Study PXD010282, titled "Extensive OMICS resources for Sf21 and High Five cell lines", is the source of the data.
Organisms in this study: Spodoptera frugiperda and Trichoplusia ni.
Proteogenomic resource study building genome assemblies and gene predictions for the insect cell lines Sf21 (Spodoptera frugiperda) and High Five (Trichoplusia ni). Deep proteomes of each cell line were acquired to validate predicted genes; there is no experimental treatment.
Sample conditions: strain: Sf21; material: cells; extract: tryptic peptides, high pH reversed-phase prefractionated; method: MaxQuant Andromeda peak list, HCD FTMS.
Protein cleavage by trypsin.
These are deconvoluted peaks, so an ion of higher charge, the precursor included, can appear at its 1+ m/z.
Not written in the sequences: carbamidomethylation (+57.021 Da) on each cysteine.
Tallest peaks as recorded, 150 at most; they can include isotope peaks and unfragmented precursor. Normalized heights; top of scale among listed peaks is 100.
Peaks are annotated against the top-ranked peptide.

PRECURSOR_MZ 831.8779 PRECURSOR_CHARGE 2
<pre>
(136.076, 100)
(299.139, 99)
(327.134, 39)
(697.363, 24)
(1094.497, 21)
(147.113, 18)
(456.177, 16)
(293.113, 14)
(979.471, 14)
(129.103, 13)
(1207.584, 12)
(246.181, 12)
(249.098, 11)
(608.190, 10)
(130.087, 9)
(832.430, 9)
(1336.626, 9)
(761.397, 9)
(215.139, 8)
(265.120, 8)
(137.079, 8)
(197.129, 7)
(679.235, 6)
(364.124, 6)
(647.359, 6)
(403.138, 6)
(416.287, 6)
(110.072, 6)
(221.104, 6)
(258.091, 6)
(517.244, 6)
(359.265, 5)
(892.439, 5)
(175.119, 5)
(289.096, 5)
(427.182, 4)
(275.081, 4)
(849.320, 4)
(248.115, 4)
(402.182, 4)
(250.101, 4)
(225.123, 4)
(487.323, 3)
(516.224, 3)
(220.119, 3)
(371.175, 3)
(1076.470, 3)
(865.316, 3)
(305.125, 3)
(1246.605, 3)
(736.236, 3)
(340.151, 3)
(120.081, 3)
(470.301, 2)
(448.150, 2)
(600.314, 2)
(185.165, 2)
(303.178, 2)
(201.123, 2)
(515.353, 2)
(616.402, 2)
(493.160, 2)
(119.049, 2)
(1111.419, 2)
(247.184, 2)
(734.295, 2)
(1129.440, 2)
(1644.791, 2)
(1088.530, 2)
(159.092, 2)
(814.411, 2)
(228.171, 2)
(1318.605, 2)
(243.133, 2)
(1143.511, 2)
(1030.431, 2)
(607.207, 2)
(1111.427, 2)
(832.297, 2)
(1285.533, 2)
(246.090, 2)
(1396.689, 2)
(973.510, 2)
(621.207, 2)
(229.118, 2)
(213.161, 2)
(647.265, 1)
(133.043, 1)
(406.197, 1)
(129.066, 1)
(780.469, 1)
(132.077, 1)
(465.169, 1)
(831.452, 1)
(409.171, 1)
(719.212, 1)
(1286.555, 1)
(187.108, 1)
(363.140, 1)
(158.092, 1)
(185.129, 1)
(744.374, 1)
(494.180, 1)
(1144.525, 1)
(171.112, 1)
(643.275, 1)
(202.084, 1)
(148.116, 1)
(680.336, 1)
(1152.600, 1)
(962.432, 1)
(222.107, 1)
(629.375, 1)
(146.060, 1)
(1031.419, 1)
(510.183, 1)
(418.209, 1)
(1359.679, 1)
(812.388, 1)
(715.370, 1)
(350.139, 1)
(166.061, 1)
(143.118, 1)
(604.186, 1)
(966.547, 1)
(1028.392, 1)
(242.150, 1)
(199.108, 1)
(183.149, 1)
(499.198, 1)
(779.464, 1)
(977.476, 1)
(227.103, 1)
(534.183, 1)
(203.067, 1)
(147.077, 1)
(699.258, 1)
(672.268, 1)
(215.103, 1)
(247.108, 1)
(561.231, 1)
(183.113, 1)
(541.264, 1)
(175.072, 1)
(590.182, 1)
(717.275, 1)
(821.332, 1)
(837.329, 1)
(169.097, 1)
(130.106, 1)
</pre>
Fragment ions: y1-H2O = 129.103, y1-NH3 = 130.087, y1-H2O M+1 = 130.106, imm. C(cam) = 133.043, imm. Y = 136.076, imm. Y M+1 = 137.079, y1 = 147.113, y1 M+1 = 148.116, DS-CO internal = 175.072, IV-CO internal = 185.165, ID-CO internal = 201.123, DS internal = 203.067, IV internal = 213.161, EI-CO internal = 215.139, EI-H2O internal = 225.123, y2-H2O = 228.171, ID internal = 229.118, QI internal = 242.150, EI internal = 243.133, MN internal = 246.090, y2 = 246.181, y2 M+1 = 247.184, YE-CO internal = 265.120, NC internal = 275.081, CQ internal = 289.096, YE internal = 293.113, a2 = 299.139, b2 = 327.134, y3 = 359.265, CQI internal = 402.182, NCQ internal = 403.138, YEI internal = 406.197, DSMN internal = 448.150, b3 = 456.177, y4-NH3 = 470.301, y4 = 487.323, NCQI internal = 516.224, MNCQ internal = 534.183, y5 = 647.359, y6-NH3 = 744.374, y6 = 761.397, y7 = 892.439, y8 = 979.471, y9 = 1094.497, y10 = 1207.584, y11-H2O = 1318.605, y11 = 1336.626
Rank 1: YYEIDSMNCQIVK [99%]
Chemical formula: C72H111N17O24S2; Theoretical neutral mass: 1661.7429 Da; Share of listed intensity explained: 66%; Bonds covered: 11 of 12; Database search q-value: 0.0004